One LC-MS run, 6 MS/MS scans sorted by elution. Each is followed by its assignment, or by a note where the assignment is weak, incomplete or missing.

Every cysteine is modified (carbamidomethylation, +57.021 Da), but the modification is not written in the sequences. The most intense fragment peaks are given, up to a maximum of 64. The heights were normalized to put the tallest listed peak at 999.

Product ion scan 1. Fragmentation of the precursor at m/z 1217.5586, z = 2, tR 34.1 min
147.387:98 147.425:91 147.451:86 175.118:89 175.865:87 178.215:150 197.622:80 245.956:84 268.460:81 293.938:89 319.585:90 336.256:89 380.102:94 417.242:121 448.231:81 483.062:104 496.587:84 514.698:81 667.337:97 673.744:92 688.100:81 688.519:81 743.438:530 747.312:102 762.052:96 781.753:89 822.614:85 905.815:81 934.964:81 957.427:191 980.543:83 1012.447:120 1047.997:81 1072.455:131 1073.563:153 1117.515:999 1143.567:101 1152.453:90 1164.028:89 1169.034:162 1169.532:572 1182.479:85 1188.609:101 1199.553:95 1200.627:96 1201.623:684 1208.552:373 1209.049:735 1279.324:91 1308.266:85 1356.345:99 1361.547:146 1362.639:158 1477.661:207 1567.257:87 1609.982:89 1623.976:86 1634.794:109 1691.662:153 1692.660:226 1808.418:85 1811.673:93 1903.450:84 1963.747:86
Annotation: y1 +R = 175.118, y3 +EI = 417.242, y6 +PTK = 743.438, y9 +SQD = 1073.563, y12 +SSD = 1362.639, y13 +D = 1477.661, y18++ = 1012.447, y20++ +PL = 1117.515, b9 = 957.427, b10 +D = 1072.455, b13 +SSD = 1361.547, b16 +SQD = 1691.662, precursor-H2O++ = 1208.552, precursor-NH3++ = 1209.049, b16 13C = 1692.660
Top candidate: AEPLSCALDDSSDSQDPTKEIR
Chance of being right: 90%
Calculated mass: 2433.0966 Da
Mass error: +2.5 ppm
Intensity explained: 44%
Observed mass: 2433.103 Da
Order taken from the database: A1-E2, P3-L4, S5-D9, S11-D13, S14-D16, P17-K19, E20-I21

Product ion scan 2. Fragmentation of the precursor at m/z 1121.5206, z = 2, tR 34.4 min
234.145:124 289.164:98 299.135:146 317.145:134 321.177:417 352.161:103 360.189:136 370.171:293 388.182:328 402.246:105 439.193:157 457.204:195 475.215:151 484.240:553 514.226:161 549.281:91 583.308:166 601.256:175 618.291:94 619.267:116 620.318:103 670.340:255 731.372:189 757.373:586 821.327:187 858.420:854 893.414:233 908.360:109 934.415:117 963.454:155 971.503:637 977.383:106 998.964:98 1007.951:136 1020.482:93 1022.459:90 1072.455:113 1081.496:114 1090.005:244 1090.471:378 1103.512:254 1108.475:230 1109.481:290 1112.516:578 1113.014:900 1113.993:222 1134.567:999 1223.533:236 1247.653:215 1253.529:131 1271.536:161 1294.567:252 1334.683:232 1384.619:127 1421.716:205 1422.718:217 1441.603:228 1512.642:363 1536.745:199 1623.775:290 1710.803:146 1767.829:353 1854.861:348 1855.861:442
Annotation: y2 +SK = 234.145, y3 +S = 321.177, y4 +Y = 484.240, y5 +V = 583.308, y6 +S = 670.340, y7 +S = 757.373, y8 +T = 858.420, y9 +L = 971.503, y10 +Y = 1134.567, y11 +I = 1247.653, y12 +S = 1334.683, y13 +S = 1421.716, y14 +D = 1536.745, y15 +S = 1623.775, y16 +S = 1710.803, y17 +G = 1767.829, y18 +S = 1854.861, y19++ +A = 963.454, y20++ +A = 998.964, b4 = 317.145, b5 +A = 388.182, b6 +S = 475.215, b8 +GS = 619.267, b10 +SD = 821.327, b11 +S = 908.360, b13 +SI = 1108.475, b14 +Y = 1271.536, b15 +L = 1384.619, b4-H2O = 299.135, b5-H2O = 370.171, b6-H2O = 457.204, b7-H2O = 514.226, b8-H2O = 601.256, b12-H2O = 977.383, b13-H2O = 1090.471, b14-H2O = 1253.529, a5 = 360.189, precursor-H2O++ = 1112.516, precursor-NH3++ = 1113.014, b13 13C = 1109.481, y13 13C = 1422.718, y18 13C = 1855.861
Top candidate: TGSAASGSSDSSIYLTSSVYSSK
Chance of being right: 99%
Calculated mass: 2241.0285 Da
Mass error: -0.8 ppm
Intensity explained: 78%
Observed mass: 2241.027 Da
Order taken from the database: T1-S3, S22-K23

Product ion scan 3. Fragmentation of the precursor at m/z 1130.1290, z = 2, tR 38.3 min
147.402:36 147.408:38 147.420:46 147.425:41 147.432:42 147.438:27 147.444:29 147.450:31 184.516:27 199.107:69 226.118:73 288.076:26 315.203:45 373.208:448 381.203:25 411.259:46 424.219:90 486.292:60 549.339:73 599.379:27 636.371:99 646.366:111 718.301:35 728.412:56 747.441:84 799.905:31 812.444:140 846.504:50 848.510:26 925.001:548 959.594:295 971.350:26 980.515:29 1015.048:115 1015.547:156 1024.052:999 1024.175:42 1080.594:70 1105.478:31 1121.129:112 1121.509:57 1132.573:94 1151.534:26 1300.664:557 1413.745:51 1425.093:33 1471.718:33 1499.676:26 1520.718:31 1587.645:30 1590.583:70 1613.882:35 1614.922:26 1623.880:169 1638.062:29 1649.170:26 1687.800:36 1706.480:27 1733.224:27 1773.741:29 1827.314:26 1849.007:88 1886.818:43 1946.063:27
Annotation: y3 +PAK = 315.203, y6 +PPH = 646.366, y12 = 1132.573, y14 +PA = 1300.664, y15 +L = 1413.745, y17 +PL = 1623.880, y17++ = 812.444, y19 +PQ = 1849.007, y19++ = 925.001, y21++ +PT = 1024.052, y22++ +L = 1080.594, b4 = 411.259, b6 +PQ = 636.371, b8 +PL = 846.504, b9 +L = 959.594, b17 = 1613.882, y21-H2O++ = 1015.048, y21-NH3++ = 1015.547, precursor-H2O++ = 1121.129, int(PT) = 199.107, int(PQ) = 226.118, int(PTPQ) = 424.219, int(PQPLL) = 549.339
Top candidate: VLPTPQPLLPAPSGSSAPPHPAK
Chance of being right: 90%
Calculated mass: 2258.2423 Da
Mass error: +0.5 ppm
Intensity explained: 69%
Observed mass: 2258.243 Da
Order taken from the database: P3-T4, P5-Q6, P7-L8, P10-A11, P12-A17, P18-H20, P21-K23

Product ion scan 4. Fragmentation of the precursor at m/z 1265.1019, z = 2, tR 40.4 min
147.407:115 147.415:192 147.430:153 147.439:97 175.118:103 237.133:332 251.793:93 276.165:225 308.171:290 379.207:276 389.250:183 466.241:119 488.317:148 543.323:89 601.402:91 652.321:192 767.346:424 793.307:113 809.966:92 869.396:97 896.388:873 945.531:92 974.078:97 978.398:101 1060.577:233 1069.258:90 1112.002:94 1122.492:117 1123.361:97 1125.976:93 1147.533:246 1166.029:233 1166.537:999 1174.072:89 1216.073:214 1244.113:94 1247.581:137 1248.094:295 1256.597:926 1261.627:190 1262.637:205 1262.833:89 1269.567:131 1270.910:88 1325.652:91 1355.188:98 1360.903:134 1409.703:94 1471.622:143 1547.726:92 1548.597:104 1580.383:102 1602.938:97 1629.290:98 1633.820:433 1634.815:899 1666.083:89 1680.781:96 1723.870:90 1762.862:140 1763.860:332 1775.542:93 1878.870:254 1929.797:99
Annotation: y1 +R = 175.118, y2 +T = 276.165, y3 +I = 389.250, y4 +V = 488.317, y5 +L = 601.402, y9 = 945.531, y12 +SDN = 1261.627, y15 +PQF = 1633.820, y16 +E = 1762.862, b2 +VH = 237.133, b3 +A = 308.171, b4 +A = 379.207, b5 +S = 466.241, b6 +W = 652.321, b7 +D = 767.346, b8 +E = 896.388, precursor-NH3++ = 1256.597, y12 13C = 1262.637
Top candidate: VHAASWDEPQFSDNSGAELVITR
Chance of being right: 99%
Calculated mass: 2528.1932 Da
Mass error: -1.6 ppm
Intensity explained: 41%
Observed mass: 2528.189 Da
Order taken from the database: V1-H2, P9-F11, S12-N14, S15-E18

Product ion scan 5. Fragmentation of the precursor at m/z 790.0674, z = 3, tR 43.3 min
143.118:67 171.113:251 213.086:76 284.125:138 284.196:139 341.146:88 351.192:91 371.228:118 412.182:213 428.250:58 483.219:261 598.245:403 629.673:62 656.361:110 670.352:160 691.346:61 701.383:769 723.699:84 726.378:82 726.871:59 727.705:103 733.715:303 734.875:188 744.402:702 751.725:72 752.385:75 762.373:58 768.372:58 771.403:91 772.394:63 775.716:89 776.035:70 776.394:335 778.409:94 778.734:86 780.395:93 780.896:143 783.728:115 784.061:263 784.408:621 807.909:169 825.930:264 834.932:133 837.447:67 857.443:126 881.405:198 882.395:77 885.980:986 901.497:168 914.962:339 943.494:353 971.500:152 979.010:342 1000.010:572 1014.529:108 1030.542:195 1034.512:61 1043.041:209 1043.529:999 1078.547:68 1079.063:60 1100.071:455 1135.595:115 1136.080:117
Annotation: y13++ = 744.402, y15++ +SV = 837.447, y16++ +P = 885.980, y17++ +D = 943.494, y18++ +A = 979.010, y19++ +A = 1014.529, y20++ +G = 1043.041, y22+++ +PA = 751.725, b2 +DP = 213.086, b3 +A = 284.125, b4 +G = 341.146, b5 +A = 412.182, b6 +A = 483.219, b7 +D = 598.245, b10 +PSV = 881.405, precursor-H2O+++ = 784.061
Top candidate: DPAGAADPSVPPNPLTHLSLQDR
Chance of being right: 90%
Calculated mass: 2367.1819 Da
Mass error: -0.6 ppm
Intensity explained: 34%
Observed mass: 2367.180 Da
Order taken from the database: S9-V10, P11-R23
Probably mixed in: VALSGLDVYAHNVETVPELQSK, charge 3, m/z 790.42; its peaks: b2 = 171.113, b3 = 284.196, b4 = 371.228, b5 = 428.250, b7 = 656.361, y6 = 701.383, y8 = 901.497, y9 = 1030.542

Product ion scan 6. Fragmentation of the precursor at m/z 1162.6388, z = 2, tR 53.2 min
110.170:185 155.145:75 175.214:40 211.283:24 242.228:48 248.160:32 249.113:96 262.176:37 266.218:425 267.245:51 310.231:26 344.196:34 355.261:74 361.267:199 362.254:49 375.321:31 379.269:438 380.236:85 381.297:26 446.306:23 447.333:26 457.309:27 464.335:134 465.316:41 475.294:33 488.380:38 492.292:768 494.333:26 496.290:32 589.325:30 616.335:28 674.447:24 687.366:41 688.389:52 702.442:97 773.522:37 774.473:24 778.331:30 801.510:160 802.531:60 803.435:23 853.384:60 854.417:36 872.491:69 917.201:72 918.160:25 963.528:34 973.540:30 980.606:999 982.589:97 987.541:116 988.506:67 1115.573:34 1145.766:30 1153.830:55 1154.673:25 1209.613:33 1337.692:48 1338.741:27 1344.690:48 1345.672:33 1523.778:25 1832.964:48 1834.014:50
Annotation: y9 = 980.606, y14 = 1337.692, y16 +AD = 1523.778, y19 +PLV = 1832.964, y20++ +L = 973.540, b4 = 492.292, b6 +PL = 702.442, b7 +V = 801.510, b14 = 1344.690
Top candidate: HQLLPLVADGAGGDPGPLQLLSR
Chance of being right: 80%
Observed mass: 2323.263 Da

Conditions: Conditions of this sample: run type: standard. Fragmentation was carried out by HCD. No biological sample was used; the peptides were synthesised.